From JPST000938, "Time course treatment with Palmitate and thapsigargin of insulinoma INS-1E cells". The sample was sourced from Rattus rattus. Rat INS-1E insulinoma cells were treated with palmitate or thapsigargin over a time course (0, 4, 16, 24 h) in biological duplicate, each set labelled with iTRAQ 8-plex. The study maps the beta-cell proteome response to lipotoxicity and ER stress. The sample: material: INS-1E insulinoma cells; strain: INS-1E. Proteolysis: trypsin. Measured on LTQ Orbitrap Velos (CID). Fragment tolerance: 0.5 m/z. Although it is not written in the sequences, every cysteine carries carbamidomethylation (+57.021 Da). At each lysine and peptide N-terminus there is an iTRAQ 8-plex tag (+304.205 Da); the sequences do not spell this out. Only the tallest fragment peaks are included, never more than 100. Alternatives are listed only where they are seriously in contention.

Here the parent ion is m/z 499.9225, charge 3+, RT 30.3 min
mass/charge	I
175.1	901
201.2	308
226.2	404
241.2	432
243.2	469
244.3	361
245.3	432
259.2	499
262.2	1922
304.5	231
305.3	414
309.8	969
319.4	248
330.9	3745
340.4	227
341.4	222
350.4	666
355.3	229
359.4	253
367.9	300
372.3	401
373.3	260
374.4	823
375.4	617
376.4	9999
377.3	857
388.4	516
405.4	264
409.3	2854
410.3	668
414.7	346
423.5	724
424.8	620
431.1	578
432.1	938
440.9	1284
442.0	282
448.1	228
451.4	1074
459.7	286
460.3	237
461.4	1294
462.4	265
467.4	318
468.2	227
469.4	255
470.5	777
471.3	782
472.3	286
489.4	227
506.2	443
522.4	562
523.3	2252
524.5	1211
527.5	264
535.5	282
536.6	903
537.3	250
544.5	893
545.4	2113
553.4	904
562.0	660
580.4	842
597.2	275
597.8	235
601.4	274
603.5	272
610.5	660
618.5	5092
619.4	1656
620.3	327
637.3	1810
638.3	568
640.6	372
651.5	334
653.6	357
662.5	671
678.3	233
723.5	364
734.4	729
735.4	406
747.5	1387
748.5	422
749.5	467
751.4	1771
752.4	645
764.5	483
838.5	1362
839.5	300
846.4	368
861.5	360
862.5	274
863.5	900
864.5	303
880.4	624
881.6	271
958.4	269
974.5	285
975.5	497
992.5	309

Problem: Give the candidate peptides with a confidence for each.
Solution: ALEENNNFSR (high, 99%)

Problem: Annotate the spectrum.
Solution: 376.4 (y6++ or b1+), 618.5 (b3+), 409.3 (y3+), 523.3 (y4+), 545.4 (b7++), 262.2 (y2+), 637.3 (y5+), 751.4 (y6+), 619.4 (b3+ iso1), 747.5 (b4+), 461.4 (a2+), 440.9 (y7++), 309.8 (b3++), 536.6 (b7-H2O++), 175.1 (y1+), 863.5 (y7-NH3+), 374.4 (b4++), 410.3 (y3+ iso1), 752.4 (y6+ iso1), 880.4 (y7+), 638.3 (y5+ iso1), 975.5 (b6+), 748.5 (b4+ iso1), 861.5 (b5+), 864.5 (y7-NH3+ iso1), 881.6 (y7+ iso1), 489.4 (b2+)

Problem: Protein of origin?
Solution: Stathmin-3 (Stmn3, A0A0G2K8P5, Rattus norvegicus), residues 165 to 174.